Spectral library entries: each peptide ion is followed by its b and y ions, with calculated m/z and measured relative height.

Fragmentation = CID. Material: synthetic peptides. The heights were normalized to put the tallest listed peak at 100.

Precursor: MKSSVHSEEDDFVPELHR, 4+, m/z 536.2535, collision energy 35
moz: 175.119; I: 1.8; ann: y1
moz: 185.440; I: 0.3; ann: y4+++
moz: 213.135; I: 0.3; ann: y3++
moz: 224.116; I: 0.1; ann: b6+++
moz: 250.813; I: 0.2; ann: y6+++
moz: 253.127; I: 0.2; ann: b7+++
moz: 260.143; I: 1.4; ann: b2
moz: 277.656; I: 0.2; ann: y4++
moz: 296.141; I: 0.1; ann: b8+++
moz: 299.836; I: 0.1; ann: y7+++
moz: 312.178; I: 2.1; ann: y2
moz: 326.182; I: 81.0; ann: y5++
moz: 335.671; I: 0.8; ann: b6++
moz: 338.179; I: 1.1; ann: y8+++
moz: 347.175; I: 0.1; ann: b3
moz: 375.716; I: 1.2; ann: y6++
moz: 376.521; I: 0.9; ann: y9+++
moz: 377.498; I: 0.4; ann: b10+++
moz: 415.840; I: 0.1; ann: b11+++
moz: 425.262; I: 8.6; ann: y3
moz: 434.207; I: 0.2; ann: b4
moz: 443.708; I: 0.8; ann: b8++
moz: 449.251; I: 3.5; ann: y7++
moz: 464.863; I: 0.8; ann: b12+++
moz: 491.560; I: 1.1; ann: y12+++
moz: 497.886; I: 2.3; ann: b13+++
moz: 506.764; I: 0.9; ann: y8++
moz: 508.229; I: 1.9; ann: b9++
moz: 530.236; I: 3.4; ann: b14+++
moz: 554.305; I: 5.2; ann: y4
moz: 564.278; I: 0.5; ann: y9++
moz: 565.743; I: 0.9; ann: b10++
moz: 573.251; I: 0.3; ann: b15+++
moz: 599.280; I: 0.5; ann: y15+++
moz: 610.945; I: 0.4; ann: b16+++
moz: 623.256; I: 17.8; ann: b11++
moz: 628.290; I: 5.2; ann: y16+++
moz: 628.799; I: 7.9; ann: y10++
moz: 651.357; I: 62.8; ann: y5
moz: 656.632; I: 1.2; ann: b17+++
moz: 670.989; I: 2.6; ann: y17+++
moz: 696.790; I: 100.0; ann: b12++
moz: 736.836; I: 7.1; ann: y12++
moz: 746.325; I: 54.3; ann: b13++
moz: 750.426; I: 0.4; ann: y6
moz: 757.366; I: 0.4; ann: b7
moz: 805.366; I: 0.1; ann: y13++
moz: 854.900; I: 0.2; ann: y14++
moz: 886.409; I: 0.1; ann: b8
moz: 897.494; I: 0.1; ann: y7
moz: 898.416; I: 0.2; ann: y15++
moz: 915.914; I: 0.5; ann: b16++
moz: 984.444; I: 0.1; ann: b17++
moz: 1245.505; I: 0.2; ann: b11
moz: 1392.574; I: 0.1; ann: b12
moz: 1491.642; I: 0.1; ann: b13

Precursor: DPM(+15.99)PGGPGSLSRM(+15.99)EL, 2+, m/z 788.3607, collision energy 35
moz: 213.087; I: 0.1; ann: b2
moz: 261.145; I: 0.7; ann: y2
moz: 360.122; I: 10.5; ann: b3
moz: 408.180; I: 3.4; ann: y3
moz: 426.218; I: 1.2; ann: y7++
moz: 457.175; I: 0.9; ann: b4
moz: 503.255; I: 1.2; ann: y9++
moz: 514.197; I: 4.5; ann: b5
moz: 531.766; I: 1.0; ann: y10++
moz: 560.277; I: 2.2; ann: y11++
moz: 564.281; I: 6.2; ann: y4
moz: 571.218; I: 7.8; ann: b6
moz: 584.774; I: 3.4; ann: b12++
moz: 608.803; I: 43.9; ann: y12++
moz: 651.313; I: 17.1; ann: y5
moz: 658.292; I: 8.0; ann: b13++
moz: 668.271; I: 1.3; ann: b7
moz: 682.321; I: 65.1; ann: y13++
moz: 722.813; I: 37.5; ann: b14++
moz: 725.292; I: 4.1; ann: b8
moz: 730.847; I: 53.1; ann: y14++
moz: 764.397; I: 7.1; ann: y6
moz: 812.324; I: 3.0; ann: b9
moz: 851.429; I: 5.2; ann: y7
moz: 908.451; I: 3.0; ann: y8
moz: 925.408; I: 6.5; ann: b10
moz: 1005.503; I: 23.0; ann: y9
moz: 1012.440; I: 3.7; ann: b11
moz: 1062.525; I: 12.9; ann: y10
moz: 1119.546; I: 5.2; ann: y11
moz: 1168.542; I: 4.8; ann: b12
moz: 1216.599; I: 100.0; ann: y12
moz: 1315.577; I: 1.2; ann: b13
moz: 1363.634; I: 2.1; ann: y13
moz: 1444.620; I: 0.2; ann: b14

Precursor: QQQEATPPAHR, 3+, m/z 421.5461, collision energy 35
moz: 175.119; I: 2.3; ann: y1
moz: 257.124; I: 4.8; ann: b2
moz: 289.164; I: 100.0; ann: y5++
moz: 339.688; I: 33.9; ann: y6++
moz: 375.206; I: 6.9; ann: y7++
moz: 385.183; I: 3.0; ann: b3
moz: 439.728; I: 36.7; ann: y8++
moz: 480.268; I: 12.7; ann: y4
moz: 503.757; I: 8.5; ann: y9++
moz: 514.226; I: 6.0; ann: b4
moz: 567.786; I: 3.1; ann: y10++
moz: 577.320; I: 17.2; ann: y5
moz: 585.263; I: 11.5; ann: b5
moz: 686.310; I: 19.4; ann: b6
moz: 878.448; I: 1.2; ann: y8

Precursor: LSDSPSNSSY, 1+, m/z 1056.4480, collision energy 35
moz: 316.150; I: 0.2; ann: b3
moz: 356.145; I: 0.1; ann: y3
moz: 403.182; I: 2.0; ann: b4
moz: 470.188; I: 0.8; ann: y4
moz: 500.235; I: 2.5; ann: b5
moz: 557.220; I: 0.9; ann: y5
moz: 587.267; I: 5.8; ann: b6
moz: 654.273; I: 100.0; ann: y6
moz: 701.310; I: 16.4; ann: b7
moz: 741.305; I: 25.6; ann: y7
moz: 788.342; I: 27.6; ann: b8
moz: 856.332; I: 7.4; ann: y8
moz: 875.374; I: 33.8; ann: b9
moz: 943.364; I: 4.1; ann: y9

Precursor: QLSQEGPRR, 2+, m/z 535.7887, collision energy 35
moz: 175.119; I: 65.2; ann: y1
moz: 242.150; I: 41.2; ann: b2
moz: 243.151; I: 20.8; ann: y4++
moz: 329.182; I: 17.2; ann: b3
moz: 331.220; I: 25.5; ann: y2
moz: 428.273; I: 41.2; ann: y3
moz: 448.733; I: 52.2; ann: b8++
moz: 457.241; I: 58.4; ann: b4
moz: 471.759; I: 100.0; ann: y8++
moz: 485.294; I: 80.0; ann: y4
moz: 586.283; I: 29.9; ann: b5
moz: 614.337; I: 31.5; ann: y5
moz: 643.305; I: 44.8; ann: b6
moz: 740.357; I: 17.3; ann: b7
moz: 742.395; I: 21.6; ann: y6
moz: 829.427; I: 31.1; ann: y7
moz: 896.458; I: 59.1; ann: b8
moz: 942.512; I: 73.6; ann: y8

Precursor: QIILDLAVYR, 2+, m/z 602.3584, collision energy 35
moz: 175.119; I: 3.8; ann: y1
moz: 242.150; I: 13.0; ann: b2
moz: 311.190; I: 0.2; ann: y5++
moz: 338.182; I: 100.0; ann: y2
moz: 355.234; I: 15.2; ann: b3
moz: 368.703; I: 0.9; ann: y6++
moz: 437.251; I: 58.7; ann: y3
moz: 468.318; I: 6.0; ann: b4
moz: 481.787; I: 25.0; ann: y8++
moz: 508.288; I: 78.6; ann: y4
moz: 538.329; I: 3.1; ann: y9++
moz: 583.345; I: 3.3; ann: b5
moz: 621.372; I: 43.2; ann: y5
moz: 696.429; I: 3.7; ann: b6
moz: 736.399; I: 80.0; ann: y6
moz: 767.466; I: 7.3; ann: b7
moz: 849.483; I: 99.0; ann: y7
moz: 866.535; I: 8.2; ann: b8
moz: 962.567; I: 59.8; ann: y8
moz: 1029.598; I: 2.0; ann: b9
moz: 1075.651; I: 0.8; ann: y9

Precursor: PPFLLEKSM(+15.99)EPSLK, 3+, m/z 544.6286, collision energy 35
moz: 195.113; I: 1.9; ann: b2
moz: 260.197; I: 1.3; ann: y2
moz: 287.166; I: 0.6; ann: y5++
moz: 342.181; I: 3.2; ann: b3
moz: 347.229; I: 1.5; ann: y3
moz: 360.683; I: 0.3; ann: y6++
moz: 404.199; I: 9.6; ann: y7++
moz: 413.247; I: 1.5; ann: b7++
moz: 444.282; I: 31.2; ann: y4
moz: 455.265; I: 8.1; ann: b4
moz: 456.763; I: 5.3; ann: b8++
moz: 468.247; I: 5.9; ann: y8++
moz: 530.281; I: 4.3; ann: b9++
moz: 532.768; I: 16.1; ann: y9++
moz: 568.349; I: 10.0; ann: b5
moz: 573.324; I: 6.6; ann: y5
moz: 589.310; I: 17.2; ann: y10++
moz: 594.802; I: 17.1; ann: b10++
moz: 643.328; I: 1.5; ann: b11++
moz: 645.852; I: 19.7; ann: y11++
moz: 686.844; I: 9.3; ann: b12++
moz: 697.392; I: 20.6; ann: b6
moz: 719.387; I: 38.9; ann: y12++
moz: 720.360; I: 18.4; ann: y6
moz: 743.387; I: 35.5; ann: b13++
moz: 767.913; I: 100.0; ann: y13++
moz: 807.392; I: 15.4; ann: y7
moz: 825.487; I: 14.6; ann: b7
moz: 912.519; I: 0.7; ann: b8
moz: 935.487; I: 2.4; ann: y8
moz: 1059.554; I: 0.2; ann: b9
moz: 1064.529; I: 1.1; ann: y9
moz: 1177.613; I: 0.9; ann: y10
moz: 1188.597; I: 0.6; ann: b10
moz: 1285.650; I: 0.1; ann: b11
moz: 1290.697; I: 0.6; ann: y11
moz: 1372.682; I: 0.1; ann: b12

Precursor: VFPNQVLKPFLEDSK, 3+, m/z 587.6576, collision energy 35
moz: 234.145; I: 1.0; ann: y2
moz: 247.144; I: 7.7; ann: b2
moz: 296.153; I: 0.1; ann: y5++
moz: 344.197; I: 0.1; ann: b3
moz: 349.172; I: 0.1; ann: y3
moz: 418.213; I: 0.6; ann: y7++
moz: 458.240; I: 0.1; ann: b4
moz: 463.777; I: 0.2; ann: b8++
moz: 478.214; I: 0.1; ann: y4
moz: 482.261; I: 0.7; ann: y8++
moz: 538.803; I: 0.3; ann: y9++
moz: 642.379; I: 0.5; ann: b11++
moz: 652.366; I: 0.3; ann: y11++
moz: 685.367; I: 0.2; ann: b6
moz: 709.388; I: 0.5; ann: y12++
moz: 738.367; I: 0.1; ann: y6
moz: 757.914; I: 100.0; ann: y13++
moz: 764.414; I: 1.0; ann: b13++
moz: 798.451; I: 0.7; ann: b7
moz: 807.930; I: 0.1; ann: b14++
moz: 831.448; I: 1.4; ann: y14++
moz: 835.420; I: 0.9; ann: y7
moz: 926.546; I: 0.2; ann: b8
moz: 963.515; I: 0.1; ann: y8
moz: 1283.751; I: 0.1; ann: b11
moz: 1303.726; I: 0.1; ann: y11

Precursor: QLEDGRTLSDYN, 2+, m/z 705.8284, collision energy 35
moz: 242.150; I: 9.2; ann: b2
moz: 296.124; I: 24.4; ann: y2
moz: 350.175; I: 1.0; ann: b6++
moz: 371.193; I: 14.2; ann: b3
moz: 411.151; I: 10.1; ann: y3
moz: 434.712; I: 4.2; ann: y7++
moz: 457.241; I: 2.7; ann: b8++
moz: 463.222; I: 11.6; ann: y8++
moz: 486.219; I: 14.6; ann: b4
moz: 498.183; I: 29.2; ann: y4
moz: 500.757; I: 3.3; ann: b9++
moz: 520.736; I: 9.6; ann: y9++
moz: 543.241; I: 9.0; ann: b5
moz: 558.270; I: 35.0; ann: b10++
moz: 585.257; I: 12.2; ann: y10++
moz: 611.267; I: 14.2; ann: y5
moz: 639.802; I: 100.0; ann: b11++
moz: 699.342; I: 7.2; ann: b6
moz: 712.315; I: 3.5; ann: y6
moz: 800.390; I: 8.8; ann: b7
moz: 868.416; I: 9.6; ann: y7
moz: 913.474; I: 39.1; ann: b8
moz: 925.437; I: 37.3; ann: y8
moz: 1000.506; I: 13.5; ann: b9
moz: 1040.464; I: 41.8; ann: y9
moz: 1115.533; I: 22.9; ann: b10
moz: 1169.507; I: 44.7; ann: y10
moz: 1278.596; I: 3.3; ann: b11
moz: 1282.591; I: 0.5; ann: y11

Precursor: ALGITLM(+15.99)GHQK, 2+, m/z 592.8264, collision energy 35
moz: 185.128; I: 6.2; ann: b2
moz: 242.150; I: 17.7; ann: b3
moz: 275.171; I: 9.9; ann: y2
moz: 355.234; I: 11.3; ann: b4
moz: 365.189; I: 0.7; ann: y6++
moz: 412.230; I: 4.9; ann: y3
moz: 415.713; I: 28.0; ann: y7++
moz: 456.282; I: 7.6; ann: b5
moz: 469.252; I: 25.5; ann: y4
moz: 472.255; I: 11.7; ann: y8++
moz: 500.766; I: 94.0; ann: y9++
moz: 519.774; I: 3.6; ann: b10++
moz: 557.308; I: 11.3; ann: y10++
moz: 569.366; I: 5.0; ann: b6
moz: 616.287; I: 19.2; ann: y5
moz: 716.401; I: 4.6; ann: b7
moz: 729.371; I: 27.7; ann: y6
moz: 773.423; I: 1.9; ann: b8
moz: 830.419; I: 100.0; ann: y7
moz: 910.482; I: 25.6; ann: b9
moz: 943.503; I: 4.2; ann: y8
moz: 1000.524; I: 24.9; ann: y9
moz: 1038.540; I: 12.3; ann: b10
moz: 1113.609; I: 0.1; ann: y10

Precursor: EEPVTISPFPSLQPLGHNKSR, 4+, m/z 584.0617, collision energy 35
moz: 175.119; I: 0.1; ann: y1
moz: 214.454; I: 0.2; ann: y5+++
moz: 233.461; I: 0.4; ann: y6+++
moz: 259.092; I: 2.2; ann: b2
moz: 262.151; I: 0.1; ann: y2
moz: 271.156; I: 0.1; ann: y7+++
moz: 303.507; I: 0.3; ann: y8+++
moz: 321.178; I: 0.2; ann: y5++
moz: 346.193; I: 0.2; ann: y9+++
moz: 349.688; I: 0.2; ann: y6++
moz: 356.145; I: 0.5; ann: b3
moz: 390.246; I: 0.3; ann: y3
moz: 406.230; I: 0.2; ann: y7++
moz: 445.249; I: 41.4; ann: y12+++
moz: 454.757; I: 1.9; ann: y8++
moz: 455.214; I: 1.9; ann: b4
moz: 494.272; I: 2.5; ann: y13+++
moz: 504.289; I: 2.4; ann: y4
moz: 518.786; I: 4.0; ann: y9++
moz: 555.634; I: 1.5; ann: y15+++
moz: 556.261; I: 100.0; ann: b5
moz: 575.328; I: 13.7; ann: y10++
moz: 593.328; I: 3.1; ann: y16+++
moz: 618.844; I: 3.5; ann: y11++
moz: 627.011; I: 9.9; ann: y17+++
moz: 641.348; I: 0.8; ann: y5
moz: 660.034; I: 2.1; ann: y18+++
moz: 667.370; I: 32.6; ann: y12++
moz: 669.345; I: 13.2; ann: b6
moz: 691.365; I: 0.7; ann: b19+++
moz: 698.369; I: 0.5; ann: y6
moz: 720.376; I: 2.2; ann: b20+++
moz: 735.399; I: 0.6; ann: y20+++
moz: 740.905; I: 4.7; ann: y13++
moz: 756.377; I: 9.5; ann: b7
moz: 789.431; I: 21.7; ann: y14++
moz: 811.453; I: 0.7; ann: y7
moz: 832.947; I: 7.2; ann: y15++
moz: 853.430; I: 2.3; ann: b8
moz: 908.506; I: 0.3; ann: y8
moz: 915.475; I: 0.1; ann: b17++
moz: 940.013; I: 0.3; ann: y17++
moz: 972.497; I: 0.1; ann: b18++
moz: 989.547; I: 0.1; ann: y18++
moz: 1000.499; I: 2.6; ann: b9
moz: 1036.544; I: 0.1; ann: b19++
moz: 1036.565; I: 0.1; ann: y9
moz: 1184.583; I: 0.1; ann: b11

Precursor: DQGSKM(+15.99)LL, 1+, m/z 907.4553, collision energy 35
moz: 301.114; I: 2.0; ann: b3
moz: 388.146; I: 14.4; ann: b4
moz: 392.221; I: 3.5; ann: y3
moz: 516.241; I: 16.9; ann: b5
moz: 520.316; I: 10.3; ann: y4
moz: 607.348; I: 7.8; ann: y5
moz: 663.277; I: 33.5; ann: b6
moz: 664.370; I: 35.9; ann: y6
moz: 776.361; I: 100.0; ann: b7
moz: 792.428; I: 39.6; ann: y7

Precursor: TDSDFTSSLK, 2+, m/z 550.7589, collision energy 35
moz: 217.082; I: 27.2; ann: b2
moz: 260.197; I: 1.7; ann: y2
moz: 268.158; I: 0.5; ann: y5++
moz: 304.114; I: 3.8; ann: b3
moz: 341.692; I: 0.7; ann: y6++
moz: 347.229; I: 4.4; ann: y3
moz: 399.206; I: 0.3; ann: y7++
moz: 419.141; I: 7.7; ann: b4
moz: 434.261; I: 13.7; ann: y4
moz: 442.722; I: 2.5; ann: y8++
moz: 500.235; I: 1.4; ann: y9++
moz: 535.309; I: 26.9; ann: y5
moz: 566.209; I: 5.2; ann: b5
moz: 667.257; I: 4.1; ann: b6
moz: 682.377; I: 21.5; ann: y6
moz: 754.289; I: 2.0; ann: b7
moz: 797.404; I: 13.8; ann: y7
moz: 841.321; I: 1.3; ann: b8
moz: 884.436; I: 100.0; ann: y8
moz: 954.405; I: 5.3; ann: b9
moz: 999.463; I: 4.0; ann: y9